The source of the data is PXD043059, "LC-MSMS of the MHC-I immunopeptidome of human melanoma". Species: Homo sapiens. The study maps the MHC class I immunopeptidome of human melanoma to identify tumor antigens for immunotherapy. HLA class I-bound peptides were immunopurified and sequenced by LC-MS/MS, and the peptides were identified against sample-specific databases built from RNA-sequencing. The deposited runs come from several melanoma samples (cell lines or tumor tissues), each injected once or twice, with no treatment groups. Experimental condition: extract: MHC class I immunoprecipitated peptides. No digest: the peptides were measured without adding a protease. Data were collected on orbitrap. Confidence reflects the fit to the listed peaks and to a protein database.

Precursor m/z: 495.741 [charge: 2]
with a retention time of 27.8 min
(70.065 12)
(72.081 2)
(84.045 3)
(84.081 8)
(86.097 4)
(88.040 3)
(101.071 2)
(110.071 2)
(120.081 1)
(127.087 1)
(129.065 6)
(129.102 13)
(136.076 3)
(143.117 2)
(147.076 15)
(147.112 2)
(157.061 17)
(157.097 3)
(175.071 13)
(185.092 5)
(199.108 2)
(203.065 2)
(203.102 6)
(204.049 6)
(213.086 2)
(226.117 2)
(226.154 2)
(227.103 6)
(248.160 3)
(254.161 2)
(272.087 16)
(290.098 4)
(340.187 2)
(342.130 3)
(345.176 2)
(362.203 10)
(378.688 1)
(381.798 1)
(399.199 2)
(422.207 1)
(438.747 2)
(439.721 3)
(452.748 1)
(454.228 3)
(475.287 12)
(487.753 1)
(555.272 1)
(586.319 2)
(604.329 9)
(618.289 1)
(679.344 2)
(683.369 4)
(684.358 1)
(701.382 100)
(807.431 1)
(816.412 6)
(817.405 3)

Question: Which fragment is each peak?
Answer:
y1 147.11
y2 248.16
y3 362.20
y4 475.29
y5 604.33
y6 701.38
y7 816.41
b2 175.07
b3 290.10
y1-H2O 129.10
y3-NH3 345.18
y5-H2O 586.32
y6-H2O 683.37
y6-NH3 684.36
b2-H2O 157.06
b3-H2O 272.09
a2 147.08
internal-DP-CO 185.09
internal-PE-CO 199.11
internal-SD 203.07
internal-DP 213.09
internal-PE 227.10
internal-PEI 340.19
internal-DPE 342.13
internal-PEIN 454.23
internal-PEINT 555.27
imm(P) 70.07
imm(E-H2O) 84.05
imm(K-NH3) 84.08
imm(L/I) 86.10
imm(D) 88.04

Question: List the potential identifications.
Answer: SSDPEINTK
Probability: 0.99

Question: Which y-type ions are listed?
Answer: y1, y2, y3, y4, y5, y6 and y7.

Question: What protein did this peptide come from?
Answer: Nuclear migration protein nudC (NUDC, Q9Y266), residues 259 to 267.